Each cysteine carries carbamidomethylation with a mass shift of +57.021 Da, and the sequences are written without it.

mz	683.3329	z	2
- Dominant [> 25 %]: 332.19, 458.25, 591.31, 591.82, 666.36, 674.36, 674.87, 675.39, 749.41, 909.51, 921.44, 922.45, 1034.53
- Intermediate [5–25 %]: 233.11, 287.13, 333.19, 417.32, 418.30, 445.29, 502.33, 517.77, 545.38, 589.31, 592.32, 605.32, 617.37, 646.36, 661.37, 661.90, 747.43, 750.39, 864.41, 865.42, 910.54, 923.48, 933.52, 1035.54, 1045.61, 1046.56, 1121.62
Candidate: IAFIGDGSNNMAR
Chance of being right: 0.99
Mass error: +0.4 ppm
Share of listed intensity explained: 47%
Cleavages seen: 6 of 12
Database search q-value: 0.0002
Species: Acidithiobacillus caldus
Neutral mass: 1364.651 Da
Residues the ladder does not order: I1-A2, G7-S8, N9-R13
Fragment assignments:
  921.44 y9
  591.31 y11^2
  922.45 y9 13C
  332.19 b3
  749.41 y7
  1034.53 y10
  417.32 a4
  864.41 y8
  646.36 a7
  445.29 b4
  750.39 y7 13C
  617.37 b6
  1035.54 y10 13C
  605.32 y5
  865.42 y8 13C
  589.31 a6
  517.77 y10^2
  502.33 b5

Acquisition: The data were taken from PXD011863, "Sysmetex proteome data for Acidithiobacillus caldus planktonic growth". Taxon: Acidithiobacillus caldus. Sample conditions: material: planktonic cells. Proteins were cut into peptides with trypsin. Instrument: LTQ Orbitrap Elite. Fragment m/z values are accurate only to about 0.5.